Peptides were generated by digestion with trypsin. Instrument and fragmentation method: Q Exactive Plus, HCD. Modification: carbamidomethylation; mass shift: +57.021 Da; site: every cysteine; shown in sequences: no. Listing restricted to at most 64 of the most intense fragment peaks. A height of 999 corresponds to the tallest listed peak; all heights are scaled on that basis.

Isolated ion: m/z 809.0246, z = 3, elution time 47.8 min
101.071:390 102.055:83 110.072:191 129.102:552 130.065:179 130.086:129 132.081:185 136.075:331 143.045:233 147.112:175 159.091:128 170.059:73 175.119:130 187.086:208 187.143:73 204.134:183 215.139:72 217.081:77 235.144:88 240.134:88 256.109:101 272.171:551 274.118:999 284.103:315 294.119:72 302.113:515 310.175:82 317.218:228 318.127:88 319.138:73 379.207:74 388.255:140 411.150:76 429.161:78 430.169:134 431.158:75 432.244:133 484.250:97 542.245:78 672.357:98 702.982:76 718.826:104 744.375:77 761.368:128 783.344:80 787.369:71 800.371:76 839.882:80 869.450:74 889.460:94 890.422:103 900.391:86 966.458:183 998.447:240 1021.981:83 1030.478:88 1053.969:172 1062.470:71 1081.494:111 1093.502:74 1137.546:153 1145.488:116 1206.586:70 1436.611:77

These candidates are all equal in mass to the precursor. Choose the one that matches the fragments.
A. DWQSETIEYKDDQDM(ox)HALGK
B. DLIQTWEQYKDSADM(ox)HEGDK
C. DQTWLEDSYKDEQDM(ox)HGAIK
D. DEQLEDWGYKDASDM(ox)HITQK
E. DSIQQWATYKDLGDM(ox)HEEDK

Selected: A, DWQSETIEYKDDQDM(ox)HALGK. Looking at matched b and y ions, we get 16 for A, 2 for B, 4 for C, 1 for D and 2 for E.

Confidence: 99%
Assignments:
147.112	y1
204.134	y2
317.218	y3
388.255	y4
672.357	y6
787.369	y7
1030.478	y9
1145.488	y10
718.826	y12++
783.344	y13++
839.882	y14++
890.422	y15++
998.447	y17++
1062.470	y18++
302.113	b2
430.169	b3
129.102	y1-H2O
130.086	y1-NH3
966.458	y9-CH4SO
1081.494	y10-CH4SO
1053.969	y18-NH3++
284.103	b2-H2O
274.118	a2
187.143	TI-CO internal
215.139	TI internal
217.081	SE internal
318.127	SET internal
379.207	HALG internal
101.071	Q immonium
102.055	E immonium
110.072	H immonium
136.075	Y immonium
159.091	W immonium